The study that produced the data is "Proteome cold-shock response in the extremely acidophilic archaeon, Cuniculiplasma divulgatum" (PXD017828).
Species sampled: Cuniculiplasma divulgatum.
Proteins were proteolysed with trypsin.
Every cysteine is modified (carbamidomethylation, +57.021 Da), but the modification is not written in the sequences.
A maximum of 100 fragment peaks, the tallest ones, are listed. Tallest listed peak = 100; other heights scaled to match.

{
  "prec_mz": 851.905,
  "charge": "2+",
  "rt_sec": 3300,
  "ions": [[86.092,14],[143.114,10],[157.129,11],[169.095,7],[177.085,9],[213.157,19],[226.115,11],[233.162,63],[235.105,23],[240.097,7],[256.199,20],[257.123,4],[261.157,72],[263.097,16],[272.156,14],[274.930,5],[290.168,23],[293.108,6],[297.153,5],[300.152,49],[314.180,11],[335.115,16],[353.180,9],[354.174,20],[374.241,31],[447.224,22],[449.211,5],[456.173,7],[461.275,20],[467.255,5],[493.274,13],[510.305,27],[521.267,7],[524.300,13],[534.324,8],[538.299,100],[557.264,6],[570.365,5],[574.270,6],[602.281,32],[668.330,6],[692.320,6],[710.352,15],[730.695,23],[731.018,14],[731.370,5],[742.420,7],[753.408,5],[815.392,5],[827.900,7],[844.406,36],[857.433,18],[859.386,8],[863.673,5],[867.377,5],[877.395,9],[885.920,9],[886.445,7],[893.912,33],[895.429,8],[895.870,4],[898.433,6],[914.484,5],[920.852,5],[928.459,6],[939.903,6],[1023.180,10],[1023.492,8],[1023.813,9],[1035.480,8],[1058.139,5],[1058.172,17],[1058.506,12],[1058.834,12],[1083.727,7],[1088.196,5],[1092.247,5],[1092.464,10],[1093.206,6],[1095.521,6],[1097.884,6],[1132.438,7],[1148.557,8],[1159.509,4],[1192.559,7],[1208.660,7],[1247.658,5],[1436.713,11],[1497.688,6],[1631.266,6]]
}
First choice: EYYVIVDGSDGQVMK - strong, 90%
PTMs: none | Elemental formula: C75H115N17O26S | Share of listed intensity explained: 3% | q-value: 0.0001 | From protein: Zinc finger protein (CPM_1148, A0A1N5UXQ0) | Position in protein: 322-336 | Observed mass: 1701.795 Da | Residues whose order the peaks leave open: E1-Y2, V6-K15
Assigned peaks: {"1148.557": "y(11)", "1035.480": "y(10)", "456.173": "b(3)", "293.108": "b(2)", "668.330": "b(5)"}